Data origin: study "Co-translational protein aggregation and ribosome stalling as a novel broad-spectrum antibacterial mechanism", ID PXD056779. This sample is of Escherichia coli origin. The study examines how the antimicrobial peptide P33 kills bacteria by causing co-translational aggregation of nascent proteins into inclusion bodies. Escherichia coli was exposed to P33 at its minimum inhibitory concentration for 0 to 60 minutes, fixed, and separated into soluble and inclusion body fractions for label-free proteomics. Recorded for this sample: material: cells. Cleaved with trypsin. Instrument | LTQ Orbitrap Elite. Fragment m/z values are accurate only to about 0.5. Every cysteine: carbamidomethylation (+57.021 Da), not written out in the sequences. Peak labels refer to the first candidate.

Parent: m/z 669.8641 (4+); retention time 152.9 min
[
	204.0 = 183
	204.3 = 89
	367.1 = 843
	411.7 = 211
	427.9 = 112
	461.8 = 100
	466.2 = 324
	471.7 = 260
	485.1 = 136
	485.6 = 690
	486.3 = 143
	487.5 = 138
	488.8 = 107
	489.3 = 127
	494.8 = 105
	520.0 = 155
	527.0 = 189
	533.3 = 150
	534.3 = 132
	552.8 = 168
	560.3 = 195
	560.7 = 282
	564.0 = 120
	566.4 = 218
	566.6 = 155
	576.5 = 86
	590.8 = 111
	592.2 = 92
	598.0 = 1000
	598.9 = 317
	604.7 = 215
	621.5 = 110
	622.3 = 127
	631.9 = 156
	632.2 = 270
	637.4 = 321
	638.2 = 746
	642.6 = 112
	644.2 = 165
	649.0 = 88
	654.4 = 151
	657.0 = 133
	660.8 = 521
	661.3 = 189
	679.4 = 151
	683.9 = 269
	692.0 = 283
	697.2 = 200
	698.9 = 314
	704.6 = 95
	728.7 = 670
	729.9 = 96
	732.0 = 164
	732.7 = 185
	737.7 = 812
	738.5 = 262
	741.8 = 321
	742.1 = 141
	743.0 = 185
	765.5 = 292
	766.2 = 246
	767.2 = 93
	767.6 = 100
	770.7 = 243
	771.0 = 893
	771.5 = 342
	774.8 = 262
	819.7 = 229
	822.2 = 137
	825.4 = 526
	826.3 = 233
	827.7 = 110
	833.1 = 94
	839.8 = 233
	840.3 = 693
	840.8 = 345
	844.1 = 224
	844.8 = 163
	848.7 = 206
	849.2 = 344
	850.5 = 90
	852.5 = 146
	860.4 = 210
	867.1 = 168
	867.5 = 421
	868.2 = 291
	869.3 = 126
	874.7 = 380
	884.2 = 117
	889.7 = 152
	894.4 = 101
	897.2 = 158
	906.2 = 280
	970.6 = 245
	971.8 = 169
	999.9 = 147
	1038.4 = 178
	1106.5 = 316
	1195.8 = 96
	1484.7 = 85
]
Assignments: {"204.0": "y2", "367.1": "y3", "466.2": "y4", "679.4": "y6", "766.2": "y7", "867.5": "y8", "598.0": "y11++", "970.6": "b8", "485.6": "b8++", "649.0": "b11++", "741.8": "b13++", "849.2": "b15++", "999.9": "b18++", "1106.5": "b20++", "737.7": "b20+++", "771.0": "b21+++", "825.4": "b22+++", "654.4": "b5-NH3", "767.2": "y7 isotope", "971.8": "b8 isotope"}
Likeliest peptide: LHTYRDAIPTQSVLTITSNVVYGK
Confidence: high
PTMs: none
Chemical formula: C120H194N32O37
Theoretical neutral mass: 2675.4283 Da
Error: -0.4 ppm
Bonds covered: 10 of 23
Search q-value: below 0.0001
Species: Escherichia coli
Precursor neutral mass: 2675.427 Da
Order not shown by the fragments: L1-I8, P9-Q11, S12-V13, L14-T15, N19-V20, G23-K24